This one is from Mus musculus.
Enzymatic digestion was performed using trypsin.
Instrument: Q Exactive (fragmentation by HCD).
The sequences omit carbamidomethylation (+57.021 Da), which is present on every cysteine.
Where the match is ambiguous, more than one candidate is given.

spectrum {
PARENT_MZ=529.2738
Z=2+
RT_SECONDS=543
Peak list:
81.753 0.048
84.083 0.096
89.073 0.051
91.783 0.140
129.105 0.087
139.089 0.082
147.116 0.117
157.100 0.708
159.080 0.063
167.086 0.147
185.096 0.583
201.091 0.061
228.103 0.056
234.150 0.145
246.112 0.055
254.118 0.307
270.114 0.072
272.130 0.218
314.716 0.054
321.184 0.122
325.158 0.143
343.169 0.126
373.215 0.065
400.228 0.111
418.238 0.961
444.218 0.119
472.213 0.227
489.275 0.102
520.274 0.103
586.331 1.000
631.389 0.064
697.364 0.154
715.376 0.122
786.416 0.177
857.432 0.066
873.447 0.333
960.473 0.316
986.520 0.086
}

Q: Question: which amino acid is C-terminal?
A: Arginine (R).

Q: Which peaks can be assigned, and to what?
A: 400.228 y3 +QPR, 586.331 y5 +VS, 715.376 y6 +E, 786.416 y7 +A, 272.130 b2 +N[Deamidated]R, 343.169 b3 +A, 472.213 b4 +E, 697.364 y6-H2O, 325.158 b3-H2O, 444.218 a4, 520.274 parent-H2O 2+

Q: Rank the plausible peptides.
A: N[Deamidated]RAEVSQPR
Confidence: strong
Lower-ranked matches: nothing close